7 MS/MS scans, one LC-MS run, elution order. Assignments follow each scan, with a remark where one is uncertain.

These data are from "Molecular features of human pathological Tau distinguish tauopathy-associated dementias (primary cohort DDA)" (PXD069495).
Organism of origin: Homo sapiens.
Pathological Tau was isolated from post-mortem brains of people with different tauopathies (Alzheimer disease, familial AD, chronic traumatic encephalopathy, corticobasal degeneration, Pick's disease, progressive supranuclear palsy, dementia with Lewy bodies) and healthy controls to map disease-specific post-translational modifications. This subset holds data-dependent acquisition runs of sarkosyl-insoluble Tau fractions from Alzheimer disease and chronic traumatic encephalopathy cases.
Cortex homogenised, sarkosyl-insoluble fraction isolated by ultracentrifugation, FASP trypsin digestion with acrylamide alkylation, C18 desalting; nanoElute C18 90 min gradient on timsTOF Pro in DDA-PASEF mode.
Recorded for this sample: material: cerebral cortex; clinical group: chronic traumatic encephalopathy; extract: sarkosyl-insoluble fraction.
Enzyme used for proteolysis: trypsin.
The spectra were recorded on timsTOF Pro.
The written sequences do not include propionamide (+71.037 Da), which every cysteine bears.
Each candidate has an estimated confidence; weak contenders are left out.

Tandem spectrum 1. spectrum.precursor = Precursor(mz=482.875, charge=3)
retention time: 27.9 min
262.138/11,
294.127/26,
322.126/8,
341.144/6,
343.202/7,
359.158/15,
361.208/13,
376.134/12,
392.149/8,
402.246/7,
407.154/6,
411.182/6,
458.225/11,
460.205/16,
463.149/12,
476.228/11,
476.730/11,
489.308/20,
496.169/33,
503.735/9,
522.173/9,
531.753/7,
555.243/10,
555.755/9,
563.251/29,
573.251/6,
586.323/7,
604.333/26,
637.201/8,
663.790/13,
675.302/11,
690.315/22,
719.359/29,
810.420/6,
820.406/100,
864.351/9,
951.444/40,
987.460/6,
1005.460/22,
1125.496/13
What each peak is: 262.138: y2 | 361.208: y3 | 489.308: y4 | 604.333: y5 | 719.359: y6 | 820.406: y7 | 951.444: y8 | 476.228: y8 2+ | 1125.496: y9 | 563.251: y9 2+ | 322.126: b2 | 496.169: b3 | 343.202: y3-H2O | 586.323: y5-H2O | 294.127: a2 | 359.158: DDK internal | 458.225: DDKV internal | 460.205: TDDK internal | 463.149: MTDD internal | 522.173: CMTD internal | 476.730: y8 2+ M+1
Candidate: CFCMTDDKVDK (confidence 99%)
Modified residues: only the fixed ones
Share of listed intensity explained: 71%
Backbone bonds with an ion: 8 of 10
Residues the ladder does not order: C1-F2, D10-K11

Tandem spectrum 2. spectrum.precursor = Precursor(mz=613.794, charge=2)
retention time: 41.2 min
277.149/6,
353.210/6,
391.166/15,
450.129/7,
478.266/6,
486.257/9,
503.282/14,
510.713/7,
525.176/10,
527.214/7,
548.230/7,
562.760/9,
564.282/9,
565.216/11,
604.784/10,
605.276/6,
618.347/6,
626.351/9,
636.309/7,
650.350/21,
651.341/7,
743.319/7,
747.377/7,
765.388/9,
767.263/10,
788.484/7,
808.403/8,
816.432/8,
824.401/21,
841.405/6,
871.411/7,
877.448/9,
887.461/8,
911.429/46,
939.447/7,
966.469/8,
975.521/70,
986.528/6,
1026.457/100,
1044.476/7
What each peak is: 503.282: y4 | 650.350: y5 | 824.401: y6 | 911.429: y7 | 1026.457: y8 | 486.257: y4-NH3 | 604.784: parent-H2O 2+ | 605.276: parent-NH3 2+
Candidate: TVDSCFQDLK (confidence 99%)
Modified residues: only the fixed ones
Share of listed intensity explained: 42%
Backbone bonds with an ion: 5 of 9
Protein: Leucine zipper transcription factor-like protein 1 (LZTFL1, Q9NQ48)
Position in protein: 31-40
Residues the ladder does not order: T1-V2, Q7-K10

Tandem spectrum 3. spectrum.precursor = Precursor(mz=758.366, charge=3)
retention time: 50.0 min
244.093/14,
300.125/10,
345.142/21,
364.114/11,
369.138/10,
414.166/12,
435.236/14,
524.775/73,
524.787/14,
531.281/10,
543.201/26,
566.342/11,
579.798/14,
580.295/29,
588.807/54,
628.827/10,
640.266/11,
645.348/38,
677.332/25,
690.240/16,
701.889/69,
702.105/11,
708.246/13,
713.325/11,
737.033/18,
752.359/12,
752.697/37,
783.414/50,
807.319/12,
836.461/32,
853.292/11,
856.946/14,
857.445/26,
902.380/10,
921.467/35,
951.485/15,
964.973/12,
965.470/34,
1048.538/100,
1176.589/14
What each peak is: 435.236: y3 | 836.461: y7 | 951.485: y8 | 1048.538: y9 | 524.775: y9 2+ | 1176.589: y10 | 588.807: y10 2+ | 645.348: y11 2+ | 701.889: y12 2+ | 783.414: y13 2+ | 856.946: y14 2+ | 921.467: y15 2+ | 964.973: y16 2+ | 677.332: y17 3+ | 244.093: b3 | 345.142: b4 | 708.246: b7 | 579.798: y10-H2O 2+ | 580.295: y10-NH3 2+ | 414.166: b5-H2O | 543.201: b6-H2O | 690.240: b7-H2O | 807.319: b8-CH4SO | 853.292: b8-H2O | 737.033: parent-CH4SO 3+ | 752.359: parent-H2O 3+ | 752.697: parent-NH3 3+ | 857.445: y14 2+ M+1
Candidate: GGETSEM[+15.9949]YLIQPDSSVKPYR (confidence 99%)
Modified residues: oxidation on M7
Share of listed intensity explained: 84%
Backbone bonds with an ion: 12 of 19
Protein: Fibrinogen beta chain (FGB, P02675)
Position in protein: 248-267
Residues the ladder does not order: G1-E3, S14-K17, P18-R20

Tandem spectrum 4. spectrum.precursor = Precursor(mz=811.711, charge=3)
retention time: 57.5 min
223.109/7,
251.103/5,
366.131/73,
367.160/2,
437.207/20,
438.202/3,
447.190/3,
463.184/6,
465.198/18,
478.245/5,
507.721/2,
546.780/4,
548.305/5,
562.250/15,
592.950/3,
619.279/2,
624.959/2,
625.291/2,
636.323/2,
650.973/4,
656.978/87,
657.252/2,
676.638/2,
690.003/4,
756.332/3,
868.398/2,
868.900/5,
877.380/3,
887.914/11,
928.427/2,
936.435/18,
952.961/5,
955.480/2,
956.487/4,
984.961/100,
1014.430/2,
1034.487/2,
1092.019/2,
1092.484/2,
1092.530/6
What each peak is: 548.305: y5 | 955.480: y8 | 478.245: y8 2+ | 1092.530: y9 | 546.780: y9 2+ | 887.914: y15 2+ | 936.435: y16 2+ | 984.961: y17 2+ | 1034.487: y18 2+ | 690.003: y18 3+ | 1092.019: y19 2+ | 251.103: b2 | 366.131: b3 | 465.198: b4 | 562.250: b5 | 952.961: y17-CH4SO 2+ | 447.190: b4-H2O | 223.109: a2
Candidate: SYDVPPPPM[+15.9949]EPDHPFYSNISK (confidence 90%)
Modified residues: oxidation on M9
Share of listed intensity explained: 64%
Backbone bonds with an ion: 8 of 20
Residues the ladder does not order: S1-Y2, P7-D12, P14-Y16, S17-K21

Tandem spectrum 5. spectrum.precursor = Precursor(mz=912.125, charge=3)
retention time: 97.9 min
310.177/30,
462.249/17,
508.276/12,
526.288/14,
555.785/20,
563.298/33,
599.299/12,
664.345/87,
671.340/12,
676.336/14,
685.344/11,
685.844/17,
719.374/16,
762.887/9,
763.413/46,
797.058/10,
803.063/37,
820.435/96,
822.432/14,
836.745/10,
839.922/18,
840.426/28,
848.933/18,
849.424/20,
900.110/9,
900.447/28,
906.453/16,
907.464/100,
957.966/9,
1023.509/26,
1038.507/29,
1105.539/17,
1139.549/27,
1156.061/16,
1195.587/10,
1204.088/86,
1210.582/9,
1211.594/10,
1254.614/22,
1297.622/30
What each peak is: 462.249: y3 | 563.298: y4 | 664.345: y5 | 763.413: y6 | 820.435: y7 | 907.464: y8 | 1038.507: y9 | 1139.549: y10 | 1210.582: y11 | 1297.622: y12 | 1023.509: y19 2+ | 1204.088: y22 2+ | 803.063: y22 3+ | 1254.614: y23 2+ | 836.745: y23 3+ | 526.288: b5 | 719.374: b13 2+ | 762.887: b14 2+ | 848.933: b16 2+ | 957.966: b18 2+ | 1195.587: y22-NH3 2+ | 310.177: b3-H2O | 508.276: b5-H2O | 671.340: b6-H2O | 839.922: b16-H2O 2+ | 906.453: parent-NH3 3+ | 840.426: b16-H2O 2+ M+1 | 1211.594: y11 M+1
Candidate: LP[+15.9949]TPTYGDLNHLVSATMSGVTTCLR (confidence 99%)
Modified residues: oxidation on P2
Share of listed intensity explained: 82%
Backbone bonds with an ion: 14 of 24
Residues the ladder does not order: L1-P2, P4-T5, G7-V13, C23-R25

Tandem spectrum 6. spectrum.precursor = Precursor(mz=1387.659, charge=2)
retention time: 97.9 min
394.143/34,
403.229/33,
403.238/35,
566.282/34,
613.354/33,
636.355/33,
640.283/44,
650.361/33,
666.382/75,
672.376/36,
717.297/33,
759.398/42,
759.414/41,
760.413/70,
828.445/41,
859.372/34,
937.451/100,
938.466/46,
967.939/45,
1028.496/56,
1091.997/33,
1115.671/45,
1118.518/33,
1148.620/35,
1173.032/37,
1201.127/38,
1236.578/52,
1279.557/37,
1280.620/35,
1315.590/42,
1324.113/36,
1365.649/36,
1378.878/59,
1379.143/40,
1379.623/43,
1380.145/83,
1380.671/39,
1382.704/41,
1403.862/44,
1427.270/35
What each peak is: 672.376: b6 | 759.414: b7 | 1379.143: parent-NH3 2+
Candidate: VSMILQSPAFCEELESM[+15.9949]IQEQFK (confidence 60%)

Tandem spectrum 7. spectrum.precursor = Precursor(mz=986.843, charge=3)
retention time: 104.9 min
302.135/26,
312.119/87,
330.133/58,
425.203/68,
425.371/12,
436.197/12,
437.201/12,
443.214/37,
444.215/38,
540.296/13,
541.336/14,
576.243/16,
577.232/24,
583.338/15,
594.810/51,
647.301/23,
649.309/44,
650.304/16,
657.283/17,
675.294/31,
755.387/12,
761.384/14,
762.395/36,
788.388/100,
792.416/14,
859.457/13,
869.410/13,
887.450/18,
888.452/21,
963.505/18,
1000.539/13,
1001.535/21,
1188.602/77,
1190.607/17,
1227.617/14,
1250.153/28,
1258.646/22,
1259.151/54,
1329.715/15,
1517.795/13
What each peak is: 436.197: y3 | 649.309: y6 | 762.395: y7 | 1188.602: y11 | 594.810: y11 2+ | 1258.646: y24 2+ | 330.133: b3 | 443.214: b4 | 1250.153: y24-NH3 2+ | 312.119: b3-H2O | 425.203: b4-H2O | 302.135: a3 | 1259.151: y24 2+ M+1
Candidate: [+42.0106]-ADTLPSEFDVIVIGTGLPESIIAAACSR (confidence 60%)